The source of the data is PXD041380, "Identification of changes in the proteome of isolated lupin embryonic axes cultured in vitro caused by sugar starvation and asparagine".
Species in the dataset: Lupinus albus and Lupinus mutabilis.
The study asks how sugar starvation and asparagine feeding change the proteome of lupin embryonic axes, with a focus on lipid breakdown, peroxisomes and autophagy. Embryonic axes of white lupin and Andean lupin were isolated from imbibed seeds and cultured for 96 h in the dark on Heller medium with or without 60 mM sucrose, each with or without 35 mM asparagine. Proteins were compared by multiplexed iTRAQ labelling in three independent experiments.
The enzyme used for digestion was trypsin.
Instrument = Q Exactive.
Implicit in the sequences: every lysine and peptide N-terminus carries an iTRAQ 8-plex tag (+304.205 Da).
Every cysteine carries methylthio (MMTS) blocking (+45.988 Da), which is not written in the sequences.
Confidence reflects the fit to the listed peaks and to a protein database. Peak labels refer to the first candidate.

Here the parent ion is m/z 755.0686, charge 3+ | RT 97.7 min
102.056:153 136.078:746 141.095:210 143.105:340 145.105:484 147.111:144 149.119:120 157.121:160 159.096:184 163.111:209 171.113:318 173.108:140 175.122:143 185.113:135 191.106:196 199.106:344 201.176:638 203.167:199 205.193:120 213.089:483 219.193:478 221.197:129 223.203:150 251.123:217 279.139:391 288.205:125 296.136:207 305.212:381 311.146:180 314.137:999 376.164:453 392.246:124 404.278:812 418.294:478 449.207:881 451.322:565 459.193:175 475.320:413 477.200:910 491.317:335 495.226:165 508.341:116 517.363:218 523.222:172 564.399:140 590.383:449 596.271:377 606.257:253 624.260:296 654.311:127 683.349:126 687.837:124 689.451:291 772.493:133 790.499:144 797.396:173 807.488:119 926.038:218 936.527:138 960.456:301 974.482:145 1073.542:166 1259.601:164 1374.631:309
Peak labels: 175.122: y1+ +R; 288.205: y2+ +L; 683.349: y5+ +HEE; 797.396: y6+ +N; 960.456: y7+ +Y; 1073.542: y8+ +I; 1259.601: y10+ +GE; 1374.631: y11+ +N[Deamidated]; 392.246: b1+ +S; 491.317: b2+ +V; 590.383: b3+ +V; 689.451: b4+ +V; 790.499: b5+ +T; 772.493: b5-H2O+; 102.056: Imm-E; 136.078: Imm-Y; 305.212: intact tag
Hits:
* SVVVTVN[Deamidated]GEIYNHEELR [0.98]
Chemical formula: C92[13C]7H159N26[15N]O33
Monoisotopic mass: 2262.1799 Da
Error: +1.8 ppm
Intensity explained: 23%
Stretches of unproven order: G8-E9, H13-E15